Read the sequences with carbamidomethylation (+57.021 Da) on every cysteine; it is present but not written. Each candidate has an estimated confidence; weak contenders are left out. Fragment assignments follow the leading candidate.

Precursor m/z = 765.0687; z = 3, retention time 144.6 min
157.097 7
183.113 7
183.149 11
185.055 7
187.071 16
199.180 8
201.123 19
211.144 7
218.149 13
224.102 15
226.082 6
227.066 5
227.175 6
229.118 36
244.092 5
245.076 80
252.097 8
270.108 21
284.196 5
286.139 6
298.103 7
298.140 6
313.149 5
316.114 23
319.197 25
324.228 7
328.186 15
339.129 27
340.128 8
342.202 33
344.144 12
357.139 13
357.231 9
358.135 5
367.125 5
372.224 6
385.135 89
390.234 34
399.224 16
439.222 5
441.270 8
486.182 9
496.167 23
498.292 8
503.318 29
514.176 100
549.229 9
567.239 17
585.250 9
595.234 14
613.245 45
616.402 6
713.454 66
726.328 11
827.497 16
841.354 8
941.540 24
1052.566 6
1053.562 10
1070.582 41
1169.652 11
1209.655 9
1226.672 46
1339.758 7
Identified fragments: 218.149 = y2, 319.197 = y3, 390.234 = y4, 503.318 = y5, 616.402 = y6, 713.454 = y7, 357.231 = y7^2+, 827.497 = y8, 941.540 = y9, 1070.582 = y10, 1169.652 = y11, 1226.672 = y12, 1339.758 = y13, 270.108 = b3, 385.135 = b4, 514.176 = b5, 613.245 = b6, 726.328 = b7, 841.354 = b8, 201.123 = y2-NH3, 372.224 = y4-H2O, 1052.566 = y10-H2O, 1053.562 = y10-NH3, 1209.655 = y12-NH3, 252.097 = b3-H2O, 367.125 = b4-H2O, 496.167 = b5-H2O, 595.234 = b6-H2O, 357.139 = a4, 486.182 = a5, 585.250 = a6, 157.097 = GV internal, 183.149 = PI-CO internal, 187.071 = AD internal, 199.180 = LL-CO internal, 211.144 = PI internal, 226.082 = EN-H2O internal, 227.066 = DE-H2O internal, 227.175 = LL internal, 229.118 = EV internal, 244.092 = EN internal, 245.076 = DE internal, 284.196 = LLG internal, 286.139 = GVE internal, 298.103 = ADE-H2O internal, 316.114 = ADE internal, 324.228 = PIL internal, 328.186 = VLD internal, 342.202 = EVL internal, 344.144 = DEV internal, 358.135 = ENN internal, 399.224 = DLLG internal, 441.270 = VLDL internal
Match: [-17.0265]-QSADEVLDLLGVENNPILATAK (prob. 0.99)
PTMs: cyclisation to pyroglutamate on the N-terminus | Molecular formula: C100H165N25O36 | Matched intensity: 90% | Bonds covered: 18 of 21 | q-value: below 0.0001 | Protein: Citrate synthase (gltA, Q5LRH1) | Species: Ruegeria pomeroyi | Residues the ladder does not order: Q1-A3, A21-K22

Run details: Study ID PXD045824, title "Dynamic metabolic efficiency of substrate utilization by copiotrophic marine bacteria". The study covers Alteromonas macleodii and Ruegeria pomeroyi DSS-3. Sample conditions: strain: DSS-3; material: cells; medium: acetate. enzyme=trypsin. Which instrument? Orbitrap Fusion.